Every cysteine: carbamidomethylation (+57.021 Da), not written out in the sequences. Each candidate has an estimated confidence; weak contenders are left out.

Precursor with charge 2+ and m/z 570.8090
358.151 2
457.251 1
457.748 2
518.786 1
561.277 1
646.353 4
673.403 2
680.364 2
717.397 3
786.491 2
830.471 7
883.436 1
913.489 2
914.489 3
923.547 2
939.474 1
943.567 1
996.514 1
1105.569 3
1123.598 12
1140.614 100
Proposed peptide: NLHTK(+86.04)WQK
Posterior probability: 35%
Close rivals: none of these (prob. 65%)
Peak assignments: 457.251 -> y6²⁺, 680.364 -> b5, 913.489 -> y6, 1140.614 -> p

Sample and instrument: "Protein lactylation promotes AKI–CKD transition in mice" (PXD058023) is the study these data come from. Organism: Mus musculus. Recorded for this sample: material: kidney. Digestion enzyme: trypsin. The instrument in this experiment was timsTOF Pro. The software merged each recognised isotope cluster into one peak at charge 1.